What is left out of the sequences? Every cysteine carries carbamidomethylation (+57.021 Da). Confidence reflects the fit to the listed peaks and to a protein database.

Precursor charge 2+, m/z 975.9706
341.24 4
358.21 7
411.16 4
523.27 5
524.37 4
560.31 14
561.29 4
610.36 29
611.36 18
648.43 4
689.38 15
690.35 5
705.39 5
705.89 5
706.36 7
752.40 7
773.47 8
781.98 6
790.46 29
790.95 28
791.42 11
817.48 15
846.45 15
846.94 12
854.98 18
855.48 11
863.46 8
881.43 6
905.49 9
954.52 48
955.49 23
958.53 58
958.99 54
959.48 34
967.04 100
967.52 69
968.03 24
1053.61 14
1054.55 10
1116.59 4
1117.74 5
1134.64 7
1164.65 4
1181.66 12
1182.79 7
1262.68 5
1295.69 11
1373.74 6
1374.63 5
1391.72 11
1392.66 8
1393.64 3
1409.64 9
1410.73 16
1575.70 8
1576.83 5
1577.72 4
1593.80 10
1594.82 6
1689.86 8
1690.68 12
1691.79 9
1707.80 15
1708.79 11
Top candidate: ELQGLN[+0.9840]NQVHQEAMNPK (75%); else ELQGLNN[+0.9840]QVHQEAMNPK (10%); else ELQ[+0.9840]GLNNQVHQEAMNPK (10%); else ELQGLNNQ[+0.9840]VHQEAMNPK (5%)
Matched peaks (top candidate):
967.04	p-18^2+
954.52	y8
790.95	y14^2+
955.49	y8 isotope
1410.73	y12
817.48	y7
1707.80	b15
689.38	y6
560.31	y5
1053.61	y9
1181.66	y10
1391.72	b12
1295.69	y11
1593.80	b14
1054.55	y9 isotope
1689.86	b15-18
1575.70	b14-18
1182.79	y10 isotope
752.40	b7-18
358.21	y3
1134.64	b10
881.43	b8-17
781.98	y14-18^2+
1373.74	b12-18
1594.82	b14 isotope
1117.74	b10-17
1262.68	b11
690.35	y6 isotope
705.89	y12^2+
523.27	b5-18
411.16	b4-17
561.29	y5 isotope
1116.59	b10-18
1164.65	y10-17
648.43	y11^2+
341.24	y3-17

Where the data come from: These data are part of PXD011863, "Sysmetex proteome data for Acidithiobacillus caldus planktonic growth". This one is from Acidithiobacillus caldus. Experimental condition: material: planktonic cells. Peptides were generated by digestion with trypsin. What were the spectra measured on? LTQ Orbitrap Elite. Fragment tolerance: 0.5 m/z.